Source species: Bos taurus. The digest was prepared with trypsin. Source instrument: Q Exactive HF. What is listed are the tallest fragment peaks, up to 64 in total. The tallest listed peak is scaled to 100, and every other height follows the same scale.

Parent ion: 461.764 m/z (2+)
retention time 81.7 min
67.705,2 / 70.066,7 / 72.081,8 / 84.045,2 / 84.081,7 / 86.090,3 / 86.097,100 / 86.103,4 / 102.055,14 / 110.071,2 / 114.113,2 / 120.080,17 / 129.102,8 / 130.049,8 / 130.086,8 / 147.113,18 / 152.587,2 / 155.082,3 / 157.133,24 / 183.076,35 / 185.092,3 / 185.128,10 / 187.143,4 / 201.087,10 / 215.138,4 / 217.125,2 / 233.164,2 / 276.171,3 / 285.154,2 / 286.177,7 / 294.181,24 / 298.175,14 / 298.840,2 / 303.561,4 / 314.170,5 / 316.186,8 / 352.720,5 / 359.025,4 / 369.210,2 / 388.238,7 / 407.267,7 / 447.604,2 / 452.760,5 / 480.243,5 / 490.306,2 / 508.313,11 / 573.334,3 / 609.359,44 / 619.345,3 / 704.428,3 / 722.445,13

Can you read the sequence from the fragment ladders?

Precursor m/z 461.764 at 2+ works out to 921.513 Da neutral mass.

The y ladder begins at 19.018 (water plus a proton) and is read from the C-terminus:
y1 147.113: +128.095 = K
y2 294.181: +147.068 = F
y3 407.267: +113.086 = L/I
y4 508.313: +101.046 = T
y5 609.359: +101.046 = T
y6 722.445: +113.086 = L/I
End of the y ladder to MH+: 200.08 = maybe A + E; order not shown

Series: b; read from: N-terminus; start: a proton (1.007):
b1 130.049: +129.042 = tentatively E
b2 201.087: +71.038 = A
b3 314.170: +113.083 = L/I

Putting the steps together: <129.042>ALTTLFK. This is not a full sequence. Any L could be I.

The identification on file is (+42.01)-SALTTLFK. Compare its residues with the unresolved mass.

129.042: (+42.01)-S, 129.043 by calculation
Its calculated mass is 921.517 Da, and the precursor gives 921.513.

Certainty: 0.99
Peak assignments: 84.081 Imm-K-NH3, 86.097 Imm-L/I, 102.055 a1, 120.080 Imm-F, 129.102 y1-H2O, 130.049 b1, 130.086 y1-NH3, 147.113 y1, 157.133 AL-CO internal, 183.076 b2-H2O, 185.128 AL internal, 187.143 LT-CO internal, 201.087 b2, 215.138 LT internal, 276.171 y2-H2O, 286.177 a3, 294.181 y2, 298.175 LTT-H2O internal, 314.170 b3, 316.186 LTT internal, 352.720 y6-H2O^2, 388.238 y7-H2O^2, 407.267 y3, 452.760 prec-H2O^2, 490.306 y4-H2O, 508.313 y4, 609.359 y5, 704.428 y6-H2O, 722.445 y6